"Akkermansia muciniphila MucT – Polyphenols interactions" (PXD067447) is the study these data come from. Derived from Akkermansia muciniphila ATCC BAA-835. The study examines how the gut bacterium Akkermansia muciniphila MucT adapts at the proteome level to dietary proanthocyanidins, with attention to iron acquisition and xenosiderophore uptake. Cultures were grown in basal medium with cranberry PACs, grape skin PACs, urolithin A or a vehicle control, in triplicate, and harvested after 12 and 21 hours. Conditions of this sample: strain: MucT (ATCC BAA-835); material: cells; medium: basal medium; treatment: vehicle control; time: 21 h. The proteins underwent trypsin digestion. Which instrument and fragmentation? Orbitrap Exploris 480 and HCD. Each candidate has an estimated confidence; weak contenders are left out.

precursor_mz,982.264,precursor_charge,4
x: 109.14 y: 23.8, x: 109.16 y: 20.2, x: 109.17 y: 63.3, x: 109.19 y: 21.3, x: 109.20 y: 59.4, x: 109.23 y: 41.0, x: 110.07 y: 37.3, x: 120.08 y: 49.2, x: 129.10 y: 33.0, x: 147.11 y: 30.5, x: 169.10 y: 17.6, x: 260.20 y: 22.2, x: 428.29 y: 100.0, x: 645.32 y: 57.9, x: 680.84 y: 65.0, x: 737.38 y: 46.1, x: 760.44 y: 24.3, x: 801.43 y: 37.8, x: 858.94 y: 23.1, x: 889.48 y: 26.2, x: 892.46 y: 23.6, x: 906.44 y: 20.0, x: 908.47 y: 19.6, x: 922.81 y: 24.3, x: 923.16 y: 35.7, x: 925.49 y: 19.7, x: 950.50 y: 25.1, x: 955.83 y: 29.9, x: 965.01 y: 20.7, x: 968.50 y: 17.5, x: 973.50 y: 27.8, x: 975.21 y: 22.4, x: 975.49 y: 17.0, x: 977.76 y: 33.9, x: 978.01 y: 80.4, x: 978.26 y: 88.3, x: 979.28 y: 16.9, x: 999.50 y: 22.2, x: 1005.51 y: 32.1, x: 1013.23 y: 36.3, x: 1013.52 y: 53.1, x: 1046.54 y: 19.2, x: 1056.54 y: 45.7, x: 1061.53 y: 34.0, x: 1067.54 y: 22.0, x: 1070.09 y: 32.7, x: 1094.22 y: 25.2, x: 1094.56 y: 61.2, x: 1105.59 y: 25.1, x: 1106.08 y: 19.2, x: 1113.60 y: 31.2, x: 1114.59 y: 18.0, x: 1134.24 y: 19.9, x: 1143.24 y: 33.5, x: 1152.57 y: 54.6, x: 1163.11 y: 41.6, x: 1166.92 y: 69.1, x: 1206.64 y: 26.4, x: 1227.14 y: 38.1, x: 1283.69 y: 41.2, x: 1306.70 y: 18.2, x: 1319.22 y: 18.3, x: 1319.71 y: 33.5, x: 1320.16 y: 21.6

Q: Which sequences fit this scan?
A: ESLRYGAEVFHALKDVLHDRGLSTAVGDEGGFAPALK, high

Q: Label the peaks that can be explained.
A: 147.11 y1 | 260.20 y2 | 428.29 y4 | 760.44 y8 | 889.48 y9 | 1061.53 y11 | 999.50 y20 2+ | 1105.59 y22 2+ | 1163.11 y23 2+ | 1227.14 y24 2+ | 1283.69 y25 2+ | 1319.22 y26 2+ | 925.49 y27 3+ | 906.44 b8 | 1005.51 b9 | 1152.57 b10 | 645.32 b11 2+ | 680.84 b12 2+ | 737.38 b13 2+ | 801.43 b14 2+ | 858.94 b15 2+ | 908.47 b16 2+ | 965.01 b17 2+ | 922.81 b25 3+ | 955.83 b26 3+ | 1094.22 b31 3+ | 1143.24 b32 3+ | 1166.92 b33 3+ | 129.10 y1-H2O | 977.76 prec-H2O 4+ | 978.01 prec-NH3 4+ | 169.10 AP internal | 110.07 immonium H | 120.08 immonium F | 978.26 prec-NH3 4+ M+1 | 1094.56 b31 3+ M+1 | 1319.71 y26 2+ M+1